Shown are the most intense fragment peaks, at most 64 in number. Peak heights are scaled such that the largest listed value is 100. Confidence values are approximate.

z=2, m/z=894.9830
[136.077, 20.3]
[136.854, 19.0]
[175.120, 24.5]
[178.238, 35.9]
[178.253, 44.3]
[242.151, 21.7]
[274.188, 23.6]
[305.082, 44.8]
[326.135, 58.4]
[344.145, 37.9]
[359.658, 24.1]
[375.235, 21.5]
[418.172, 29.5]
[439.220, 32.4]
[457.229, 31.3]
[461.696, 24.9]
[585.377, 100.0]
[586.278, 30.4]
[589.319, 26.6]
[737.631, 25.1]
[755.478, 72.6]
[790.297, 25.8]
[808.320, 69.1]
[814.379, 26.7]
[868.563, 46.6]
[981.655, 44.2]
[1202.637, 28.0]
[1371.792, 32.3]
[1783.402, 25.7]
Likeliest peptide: (ac)-M(ox)DLENFLLGIPIVTR (confidence 99%)
Modified residues: acetylation on the N-terminus and oxidation on M1
Theoretical neutral mass: 1787.9492 Da
Mass error: +1.3 ppm
Intensity explained: 49%
Bonds covered: 8 of 14
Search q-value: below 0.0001
Protein match: Derlin-1 (cup-2, Q93561)
Position in protein: 1-15
Organism: Caenorhabditis elegans
Measured neutral mass: 1787.951 Da
Fragment ions:
[136.077, 20.3] "?"
[136.854, 19.0] "?"
[175.120, 24.5] "y1"
[178.238, 35.9] "?"
[178.253, 44.3] "?"
[242.151, 21.7] "?"
[274.188, 23.6] "?"
[305.082, 44.8] "b2"
[326.135, 58.4] "?"
[344.145, 37.9] "?"
[359.658, 24.1] "?"
[375.235, 21.5] "y3"
[418.172, 29.5] "b3"
[439.220, 32.4] "?"
[457.229, 31.3] "?"
[461.696, 24.9] "?"
[585.377, 100.0] "y5"
[586.278, 30.4] "?"
[589.319, 26.6] "?"
[737.631, 25.1] "?"
[755.478, 72.6] "y7"
[790.297, 25.8] "b6-H2O"
[808.320, 69.1] "b6"
[814.379, 26.7] "?"
[868.563, 46.6] "y8"
[981.655, 44.2] "y9"
[1202.637, 28.0] "?"
[1371.792, 32.3] "y12"
[1783.402, 25.7] "?"

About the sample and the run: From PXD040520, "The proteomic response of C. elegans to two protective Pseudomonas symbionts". The sample was prepared from Caenorhabditis elegans. Sample details: material: whole body; genotype: wild type; treatment: Escherichia coli OP50 (control); time: 12 h post L4 (young adult); medium: peptone-free medium plates. enzyme=trypsin. The spectra come from Orbitrap Fusion Lumos, and fragmentation was by HCD.